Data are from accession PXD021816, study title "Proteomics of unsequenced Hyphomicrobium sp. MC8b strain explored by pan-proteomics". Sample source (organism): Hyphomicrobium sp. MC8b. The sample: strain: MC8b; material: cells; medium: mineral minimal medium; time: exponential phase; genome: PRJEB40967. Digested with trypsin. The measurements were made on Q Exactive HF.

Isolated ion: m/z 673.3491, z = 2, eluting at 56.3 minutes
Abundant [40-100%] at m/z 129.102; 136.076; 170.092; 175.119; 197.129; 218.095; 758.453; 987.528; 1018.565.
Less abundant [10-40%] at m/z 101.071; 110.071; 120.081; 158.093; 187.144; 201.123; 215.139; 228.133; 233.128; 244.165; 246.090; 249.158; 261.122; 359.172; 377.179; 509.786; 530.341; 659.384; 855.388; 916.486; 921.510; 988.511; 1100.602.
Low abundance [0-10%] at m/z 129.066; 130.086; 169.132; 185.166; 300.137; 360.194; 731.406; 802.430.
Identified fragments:
175.119	y1
218.095	a2
987.528	y9
246.090	b2
1100.602	y10
101.071	imm Q
916.486	y8
359.172	b3
377.179	y3
158.093	y1-NH3
731.406	y6
802.430	y7
Peptide: NMLANAQLISDR
How sure: high
Close rivals: none found
Modified residues: none | Formula: C55H96N18O19S | Calculated mass: 1344.6820 Da | Bond coverage: 7 of 11